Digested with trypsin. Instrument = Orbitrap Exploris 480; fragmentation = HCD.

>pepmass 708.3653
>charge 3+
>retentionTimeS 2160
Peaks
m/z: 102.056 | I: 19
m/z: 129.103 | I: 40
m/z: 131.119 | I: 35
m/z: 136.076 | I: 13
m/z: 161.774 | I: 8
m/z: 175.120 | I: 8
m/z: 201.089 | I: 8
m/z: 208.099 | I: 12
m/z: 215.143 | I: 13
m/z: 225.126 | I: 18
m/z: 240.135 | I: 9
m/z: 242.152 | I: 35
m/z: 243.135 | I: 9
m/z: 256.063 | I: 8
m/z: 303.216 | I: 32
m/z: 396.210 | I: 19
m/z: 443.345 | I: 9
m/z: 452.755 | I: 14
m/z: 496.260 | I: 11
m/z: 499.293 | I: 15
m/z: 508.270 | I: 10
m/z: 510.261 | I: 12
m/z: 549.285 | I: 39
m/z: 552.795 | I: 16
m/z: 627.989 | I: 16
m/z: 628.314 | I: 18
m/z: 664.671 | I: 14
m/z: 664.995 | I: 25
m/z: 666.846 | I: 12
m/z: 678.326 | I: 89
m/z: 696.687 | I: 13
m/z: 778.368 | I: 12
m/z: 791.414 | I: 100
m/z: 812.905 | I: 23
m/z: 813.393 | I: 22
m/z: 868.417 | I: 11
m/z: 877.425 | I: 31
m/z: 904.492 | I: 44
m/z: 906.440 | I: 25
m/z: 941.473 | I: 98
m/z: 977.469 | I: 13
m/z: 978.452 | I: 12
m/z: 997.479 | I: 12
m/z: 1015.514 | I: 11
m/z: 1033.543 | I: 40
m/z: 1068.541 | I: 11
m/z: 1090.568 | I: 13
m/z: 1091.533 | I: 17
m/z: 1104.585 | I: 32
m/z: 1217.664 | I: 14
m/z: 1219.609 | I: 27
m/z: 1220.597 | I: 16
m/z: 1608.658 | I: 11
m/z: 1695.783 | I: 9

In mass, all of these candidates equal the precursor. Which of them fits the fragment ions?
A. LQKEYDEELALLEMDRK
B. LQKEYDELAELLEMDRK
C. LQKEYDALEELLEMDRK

It's B: LQKEYDELAELLEMDRK. Matching the b and y ions to the spectrum gives 14 for A, 18 for B and 14 for C.

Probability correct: 99%
What each peak is:
303.216	y2
549.285	y4
678.326	y5
791.414	y6
396.210	y6²⁺
904.492	y7
452.755	y7²⁺
1033.543	y8
1104.585	y9
552.795	y9²⁺
1217.664	y10
812.905	y13²⁺
877.425	y14²⁺
941.473	y15²⁺
627.989	y15³⁺
242.152	b2
499.293	b4
510.261	b8²⁺
666.846	b11²⁺
129.103	y1-H2O
508.270	y8-H2O²⁺
868.417	y14-H2O²⁺
225.126	b2-NH3
201.089	int(AE)
215.143	int(EL-CO)
243.135	int(EL)
102.056	imm E
136.076	imm Y